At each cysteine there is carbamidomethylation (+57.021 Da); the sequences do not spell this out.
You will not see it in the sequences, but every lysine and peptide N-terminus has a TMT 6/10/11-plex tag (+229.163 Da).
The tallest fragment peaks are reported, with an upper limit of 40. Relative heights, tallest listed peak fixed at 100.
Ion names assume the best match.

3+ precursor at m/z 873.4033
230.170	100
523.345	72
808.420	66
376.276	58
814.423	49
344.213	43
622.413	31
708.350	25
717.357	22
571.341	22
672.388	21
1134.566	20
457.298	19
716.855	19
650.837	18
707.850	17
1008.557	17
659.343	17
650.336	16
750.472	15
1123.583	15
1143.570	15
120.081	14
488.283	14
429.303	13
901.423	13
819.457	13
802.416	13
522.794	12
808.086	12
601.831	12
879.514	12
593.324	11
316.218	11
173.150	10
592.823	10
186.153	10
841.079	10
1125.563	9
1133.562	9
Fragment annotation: y1 (376.276), y2 (523.345), y3 (622.413), y4 (750.472), y5 (879.514), y6 (1008.557), y7 (1123.583), b1 (344.213), b2 (457.298), b3 (571.341), b4 (672.388), b5 (819.457), b6^2 (488.283), b7-98^2 (522.794), a1 (316.218), a2 (429.303), imm(F) (120.081), tag ion (230.170)
Likeliest peptide: NINTFRS[+79.9663]GT[+79.9663]DDEEQVFK, 99%
Chemical formula: C101[13C]8H172N26[15N]2O42P2
Theoretical neutral mass: 2617.1868 Da
Precursor mass error: +0.5 ppm
Explained intensity: 55%
Cleavages seen: 13 of 16
Taxon: Plasmodium falciparum
Residues the ladder does not order: S7-D10

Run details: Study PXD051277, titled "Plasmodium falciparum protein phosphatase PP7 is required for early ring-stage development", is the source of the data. Sample from Plasmodium falciparum 3D7. The study examines the role of the calcium-dependent phosphatase PP7 in asexual blood-stage Plasmodium falciparum using a rapamycin-inducible DiCre gene disruption line. Schizonts from vehicle (DMSO) and rapamycin-treated PP7-HA:loxP parasites (five replicates each) were pooled into one TMT10plex set for phosphoproteomics, so each run mixes both conditions. Sample conditions: strain: 3D7 DiCre PP7-HA:loxP; material: schizonts (saponin-lysed parasite pellet); medium: RPMI 1640 with Albumax II in human erythrocytes; extract: SMOAC phosphopeptide enrichment, basic reversed-phase fractionation; tmt channels: vehicle (DMSO) vs rapamycin-induced PP7 disruption, 5 each; fraction: fraction 4. Digestion of the proteins employed trypsin. Acquisition: HCD on Orbitrap Eclipse.